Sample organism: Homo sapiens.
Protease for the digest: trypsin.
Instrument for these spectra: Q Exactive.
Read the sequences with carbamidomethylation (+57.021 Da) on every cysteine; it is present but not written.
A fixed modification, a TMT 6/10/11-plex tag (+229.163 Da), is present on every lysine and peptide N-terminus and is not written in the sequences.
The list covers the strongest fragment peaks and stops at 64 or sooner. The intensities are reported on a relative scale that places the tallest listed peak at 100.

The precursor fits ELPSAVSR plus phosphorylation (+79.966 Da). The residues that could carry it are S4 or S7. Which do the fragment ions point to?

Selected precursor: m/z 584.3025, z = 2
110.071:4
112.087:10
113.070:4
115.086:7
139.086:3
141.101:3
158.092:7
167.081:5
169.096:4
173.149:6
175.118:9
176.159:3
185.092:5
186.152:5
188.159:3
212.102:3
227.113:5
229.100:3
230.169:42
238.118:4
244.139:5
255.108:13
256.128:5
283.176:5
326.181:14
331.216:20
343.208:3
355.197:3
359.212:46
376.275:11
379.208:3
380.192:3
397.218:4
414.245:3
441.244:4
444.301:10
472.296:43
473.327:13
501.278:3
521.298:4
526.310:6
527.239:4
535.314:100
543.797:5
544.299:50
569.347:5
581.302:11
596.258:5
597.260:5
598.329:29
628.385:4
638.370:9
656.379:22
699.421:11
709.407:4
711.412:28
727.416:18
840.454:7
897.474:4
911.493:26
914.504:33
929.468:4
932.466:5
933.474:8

The modification sits at S7, so the peptide is ELPSAVS(+79.97)R. Placement on S7 fits b4 at 656.379 and b5 at 727.416; placement on S4 does not.

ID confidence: very strong
Assignments:
ion	m/z
y1	175.12
b1	359.21
b2	472.30
b3	569.35
b4	656.38
b5	727.42
y1-NH3	158.09
y2-H3PO4	244.14
y3-H3PO4	343.21
y4-H3PO4	414.25
y5-H3PO4	501.28
y6-H3PO4	598.33
y7-H3PO4	711.41
b4-H2O	638.37
b5-H2O	709.41
a1	331.22
a2	444.30
a4	628.39
a5	699.42
prec-H3PO4++	535.31
internal PS-H2O	167.08
internal PS	185.09
internal PSA-H2O	238.12
internal PSA	256.13
internal PSAV	355.20
imm(R-NH3)	112.09
tag ion	230.17